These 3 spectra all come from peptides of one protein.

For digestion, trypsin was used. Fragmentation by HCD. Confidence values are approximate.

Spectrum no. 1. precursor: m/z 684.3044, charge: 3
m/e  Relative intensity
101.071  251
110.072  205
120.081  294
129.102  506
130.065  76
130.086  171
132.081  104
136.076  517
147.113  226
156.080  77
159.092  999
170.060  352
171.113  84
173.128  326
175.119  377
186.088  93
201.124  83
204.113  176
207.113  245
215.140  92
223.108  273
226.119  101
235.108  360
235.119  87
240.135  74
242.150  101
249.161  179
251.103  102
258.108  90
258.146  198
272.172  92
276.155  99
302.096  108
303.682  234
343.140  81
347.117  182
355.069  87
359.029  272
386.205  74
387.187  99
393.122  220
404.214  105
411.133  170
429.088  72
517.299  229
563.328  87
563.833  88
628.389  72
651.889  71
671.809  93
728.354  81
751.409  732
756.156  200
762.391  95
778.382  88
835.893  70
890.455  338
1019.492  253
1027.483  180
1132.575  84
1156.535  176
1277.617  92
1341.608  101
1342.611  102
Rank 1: WC[+57.0215]SYLGQEM[+15.9949]EPHLQEK, probability 99%
Labelled peaks: 101.07 -> Q immonium, 110.07 -> H immonium, 129.10 -> y1-H2O, 130.09 -> y1-NH3, 136.08 -> Y immonium, 147.11 -> y1, 159.09 -> W immonium, 258.15 -> y2-H2O, 276.16 -> y2, 347.12 -> b2, 386.21 -> y3-H2O, 387.19 -> y3-NH3, 393.12 -> internal C[+57.0215]SY-H2O, 404.21 -> y3, 411.13 -> internal C[+57.0215]SY, 517.30 -> y4, 751.41 -> y6, 1027.48 -> y8, 1156.54 -> y9, 1277.62 -> y11-CH4SO, 1341.61 -> y11, 1342.61 -> y11 isotope

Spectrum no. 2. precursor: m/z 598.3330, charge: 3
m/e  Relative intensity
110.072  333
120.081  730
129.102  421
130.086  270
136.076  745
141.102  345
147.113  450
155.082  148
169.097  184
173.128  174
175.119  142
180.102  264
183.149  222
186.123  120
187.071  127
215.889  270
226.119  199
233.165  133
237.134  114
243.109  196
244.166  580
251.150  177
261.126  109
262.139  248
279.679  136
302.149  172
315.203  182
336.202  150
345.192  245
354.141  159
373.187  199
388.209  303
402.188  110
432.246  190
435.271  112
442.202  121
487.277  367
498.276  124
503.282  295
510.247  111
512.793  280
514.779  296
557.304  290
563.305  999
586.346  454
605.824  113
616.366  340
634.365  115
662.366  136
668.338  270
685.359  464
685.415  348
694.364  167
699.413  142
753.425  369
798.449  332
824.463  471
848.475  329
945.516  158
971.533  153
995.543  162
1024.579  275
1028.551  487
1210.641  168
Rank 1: LHHVVVYFIQNQAPK, probability 99%
Labelled peaks: 110.07 -> H immonium, 120.08 -> F immonium, 129.10 -> y1-H2O, 130.09 -> y1-NH3, 136.08 -> Y immonium, 141.10 -> internal AP-CO, 147.11 -> y1, 169.10 -> internal AP, 237.13 -> internal HV, 243.11 -> internal QN, 244.17 -> y2, 251.15 -> b2, 315.20 -> y3, 336.20 -> internal HVV, 388.21 -> b3, 435.27 -> internal HVVV, 442.20 -> internal QNQA, 487.28 -> b4, 498.28 -> b8++, 557.30 -> y5, 586.35 -> b5, 668.34 -> y6-NH3, 685.36 -> y6, 685.42 -> b6, 798.45 -> y7, 848.48 -> b7, 945.52 -> y8, 995.54 -> b8

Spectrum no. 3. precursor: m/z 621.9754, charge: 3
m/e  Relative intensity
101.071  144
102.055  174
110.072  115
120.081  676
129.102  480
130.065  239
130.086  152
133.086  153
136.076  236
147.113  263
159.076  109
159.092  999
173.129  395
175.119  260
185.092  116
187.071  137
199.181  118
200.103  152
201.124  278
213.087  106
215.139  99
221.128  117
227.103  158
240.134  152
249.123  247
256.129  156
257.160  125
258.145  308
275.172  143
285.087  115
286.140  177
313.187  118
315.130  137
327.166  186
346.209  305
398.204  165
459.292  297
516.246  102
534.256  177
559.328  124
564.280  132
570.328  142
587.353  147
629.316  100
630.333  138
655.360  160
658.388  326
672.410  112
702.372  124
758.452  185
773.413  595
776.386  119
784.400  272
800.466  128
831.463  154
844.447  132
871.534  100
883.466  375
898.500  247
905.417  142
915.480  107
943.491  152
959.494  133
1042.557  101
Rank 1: FEKELEEWDAQLAQK, probability 99%
Labelled peaks: 101.07 -> Q immonium, 102.06 -> E immonium, 120.08 -> F immonium, 129.10 -> y1-H2O, 130.09 -> y1-NH3, 147.11 -> y1, 159.08 -> internal DA-CO, 159.09 -> W immonium, 187.07 -> internal DA, 200.10 -> internal AQ, 249.12 -> a2, 257.16 -> y2-H2O, 258.15 -> y2-NH3, 275.17 -> y2, 313.19 -> internal AQL, 315.13 -> internal DAQ, 346.21 -> y3, 459.29 -> y4, 516.25 -> b4-H2O, 534.26 -> b4, 570.33 -> y5-NH3, 587.35 -> y5, 658.39 -> y6, 773.41 -> y7, 776.39 -> b6, 905.42 -> b7, 959.49 -> y8

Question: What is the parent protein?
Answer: Ubiquitin carboxyl-terminal hydrolase 25 (USP25, Q9UHP3, Homo sapiens).

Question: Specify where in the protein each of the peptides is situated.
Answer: FEKELEEWDAQLAQK (696-710), LHHVVVYFIQNQAPK (804-818), WCSYLGQEMEPHLQEK (989-1004).

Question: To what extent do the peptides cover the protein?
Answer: 4% of the protein: 46 of 1055 residues.